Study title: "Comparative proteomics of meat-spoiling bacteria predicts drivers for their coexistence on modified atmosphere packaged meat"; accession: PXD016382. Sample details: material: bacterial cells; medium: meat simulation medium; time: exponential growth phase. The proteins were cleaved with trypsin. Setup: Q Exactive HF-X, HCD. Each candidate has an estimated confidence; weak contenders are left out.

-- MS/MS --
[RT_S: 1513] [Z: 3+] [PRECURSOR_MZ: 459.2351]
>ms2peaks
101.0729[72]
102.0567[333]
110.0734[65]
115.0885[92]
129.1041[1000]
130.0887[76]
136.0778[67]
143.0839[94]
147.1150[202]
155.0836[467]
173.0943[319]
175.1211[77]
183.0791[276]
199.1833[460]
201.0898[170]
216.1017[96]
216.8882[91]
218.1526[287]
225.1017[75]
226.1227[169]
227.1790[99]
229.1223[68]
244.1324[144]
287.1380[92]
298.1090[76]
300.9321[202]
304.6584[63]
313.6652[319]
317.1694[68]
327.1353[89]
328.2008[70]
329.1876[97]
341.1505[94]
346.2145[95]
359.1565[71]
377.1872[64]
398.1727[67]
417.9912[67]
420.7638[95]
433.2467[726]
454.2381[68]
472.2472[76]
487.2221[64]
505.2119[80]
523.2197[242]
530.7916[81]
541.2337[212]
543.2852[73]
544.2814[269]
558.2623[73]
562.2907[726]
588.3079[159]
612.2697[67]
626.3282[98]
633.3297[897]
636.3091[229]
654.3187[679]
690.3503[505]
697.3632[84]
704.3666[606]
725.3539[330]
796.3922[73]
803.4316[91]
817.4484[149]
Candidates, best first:
- EADDKIAAESQAK [99%]
Modifications: none
Molecular formula: C56H94N16O24
Matched intensity: 66%
Bonds covered: 10 of 12
Measured neutral mass: 1374.683 Da
Order not shown by the fragments: E1-A2, D4-K5
Annotated peaks:
101.0729: imm(Q)
102.0567: a1+
115.0885: internal AA-CO
129.1041: y1-H2O+
130.0887: y1-NH3+
143.0839: internal AA
147.1150: y1+
173.0943: a2+
183.0791: b2-H2O+
201.0898: b2+
216.1017: internal SQ
218.1526: y2+
244.1324: internal DK
287.1380: internal SQA
298.1090: b3-H2O+
317.1694: y6++
328.2008: y3-H2O+
329.1876: y3-NH3+
346.2145: y3+
433.2467: y4+
472.2472: internal DDKI
530.7916: y10++
541.2337: b5-H2O+
544.2814: y5-H2O+
562.2907: y5+
588.3079: y11++
633.3297: y6+
654.3187: b6-H2O+
704.3666: y7+
725.3539: b7-H2O+
796.3922: b8-H2O+
817.4484: y8+